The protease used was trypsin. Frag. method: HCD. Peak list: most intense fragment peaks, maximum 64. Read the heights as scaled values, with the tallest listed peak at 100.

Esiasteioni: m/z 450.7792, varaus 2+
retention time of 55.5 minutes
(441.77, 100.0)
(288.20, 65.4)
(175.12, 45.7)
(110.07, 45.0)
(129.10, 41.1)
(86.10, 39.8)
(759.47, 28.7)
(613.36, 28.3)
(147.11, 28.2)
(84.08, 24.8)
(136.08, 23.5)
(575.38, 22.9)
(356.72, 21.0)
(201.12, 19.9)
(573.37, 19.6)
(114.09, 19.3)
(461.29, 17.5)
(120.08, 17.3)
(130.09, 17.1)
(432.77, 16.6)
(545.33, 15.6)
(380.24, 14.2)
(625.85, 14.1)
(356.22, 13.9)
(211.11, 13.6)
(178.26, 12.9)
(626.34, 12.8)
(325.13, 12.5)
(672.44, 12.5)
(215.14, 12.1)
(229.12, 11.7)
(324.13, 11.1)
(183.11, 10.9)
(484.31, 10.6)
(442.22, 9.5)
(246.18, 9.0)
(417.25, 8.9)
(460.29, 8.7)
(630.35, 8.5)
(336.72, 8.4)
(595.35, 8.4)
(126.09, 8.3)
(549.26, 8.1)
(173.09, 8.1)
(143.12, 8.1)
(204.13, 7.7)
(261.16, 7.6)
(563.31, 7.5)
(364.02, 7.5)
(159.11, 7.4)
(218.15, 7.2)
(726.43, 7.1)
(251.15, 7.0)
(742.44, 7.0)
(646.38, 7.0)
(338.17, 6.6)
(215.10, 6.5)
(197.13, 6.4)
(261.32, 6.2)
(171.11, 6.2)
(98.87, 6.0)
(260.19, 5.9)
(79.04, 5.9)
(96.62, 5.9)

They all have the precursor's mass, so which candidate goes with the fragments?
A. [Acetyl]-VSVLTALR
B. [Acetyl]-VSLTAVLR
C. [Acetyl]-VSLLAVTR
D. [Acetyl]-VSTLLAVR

Answer: A

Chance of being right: 0.90
Explained peaks: 441.77 (precursor-H2O++), 288.20 (y2), 175.12 (y1), 86.10 (imm L/I), 759.47 (y7), 613.36 (b6), 201.12 (a2), 573.37 (y5), 114.09 (a1), 380.24 (y7++), 211.11 (b2-H2O), 672.44 (y6), 215.14 (int LT), 229.12 (b2), 460.29 (y4), 336.72 (y6++), 595.35 (b6-H2O), 173.09 (int TA), 726.43 (b7), 742.44 (y7-NH3), 197.13 (int LT-H2O)